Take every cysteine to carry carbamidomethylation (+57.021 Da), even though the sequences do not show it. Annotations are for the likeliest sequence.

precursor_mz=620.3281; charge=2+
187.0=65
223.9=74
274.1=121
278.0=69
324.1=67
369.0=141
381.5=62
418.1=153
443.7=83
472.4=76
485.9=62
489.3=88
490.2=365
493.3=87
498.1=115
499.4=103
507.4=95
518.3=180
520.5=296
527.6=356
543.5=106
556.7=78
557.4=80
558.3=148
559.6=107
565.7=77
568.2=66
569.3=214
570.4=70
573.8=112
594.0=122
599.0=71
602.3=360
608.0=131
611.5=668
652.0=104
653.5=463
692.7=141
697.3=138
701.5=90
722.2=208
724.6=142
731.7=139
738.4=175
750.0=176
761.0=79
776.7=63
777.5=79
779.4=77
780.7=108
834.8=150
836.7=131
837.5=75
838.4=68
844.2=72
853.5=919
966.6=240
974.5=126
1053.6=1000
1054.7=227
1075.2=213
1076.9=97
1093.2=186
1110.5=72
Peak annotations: 490.2: y4, 653.5: y5 +Y, 724.6: y6 +A, 853.5: y7 +E, 966.6: y8 +L, 1053.6: y9 +S, 527.6: y9^2, 187.0: b2 +SV, 274.1: b3 +S, 472.4: y4-18, 569.3: b6-18, 974.5: b9-18, 611.5: precursor-18^2, 570.4: b6-18 isotope, 1054.7: y9 isotope
Proposed peptide: SVSLEAYELTK
Conf.: 99%
Elemental formula: C55H90N12O20
Monoisotopic mass: 1238.6394 Da
Bonds covered: 6 of 10
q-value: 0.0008
Neutral mass: 1238.642 Da

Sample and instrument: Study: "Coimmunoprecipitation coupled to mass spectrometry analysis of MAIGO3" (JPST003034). The sample was sourced from Arabidopsis thaliana. The study seeks proteins that interact with MAIGO3, a plant-specific ER transmembrane protein that stabilizes Golgi-associated ER exit sites in Arabidopsis. GFP-MAIGO3 was immunoprecipitated and co-purified proteins were identified by mass spectrometry. Coimmunoprecipitation of GFP-MAIGO3 from Arabidopsis, followed by LC-MS/MS on an LTQ Orbitrap. Cleavage enzyme: trypsin. Analysis was carried out on LTQ Orbitrap. Fragment tolerance: 0.5 m/z.